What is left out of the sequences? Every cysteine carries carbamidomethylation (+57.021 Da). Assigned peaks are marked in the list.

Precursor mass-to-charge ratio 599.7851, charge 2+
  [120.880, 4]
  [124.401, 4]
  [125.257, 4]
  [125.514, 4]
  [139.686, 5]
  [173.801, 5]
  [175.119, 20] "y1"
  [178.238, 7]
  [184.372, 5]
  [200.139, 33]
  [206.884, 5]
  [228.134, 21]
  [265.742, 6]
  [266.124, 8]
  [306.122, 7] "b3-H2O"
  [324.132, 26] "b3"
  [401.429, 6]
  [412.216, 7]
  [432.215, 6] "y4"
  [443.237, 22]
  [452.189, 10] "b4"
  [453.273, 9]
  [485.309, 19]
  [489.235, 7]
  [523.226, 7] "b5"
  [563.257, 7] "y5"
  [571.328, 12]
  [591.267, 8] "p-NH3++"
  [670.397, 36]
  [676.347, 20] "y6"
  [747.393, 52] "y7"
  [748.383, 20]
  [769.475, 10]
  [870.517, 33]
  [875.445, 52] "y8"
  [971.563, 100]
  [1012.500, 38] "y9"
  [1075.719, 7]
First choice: DAHQALMAADR [99%]
PTMs: none; Molecular formula: C48H79N17O17S; Intensity explained: 39%; Cleavages seen: 7 of 10

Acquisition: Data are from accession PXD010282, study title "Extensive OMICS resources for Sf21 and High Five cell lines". Organisms in this study: Spodoptera frugiperda and Trichoplusia ni. Enzyme: trypsin. Fragment m/z values are singly charged equivalents where a charge could be assigned, and as recorded otherwise.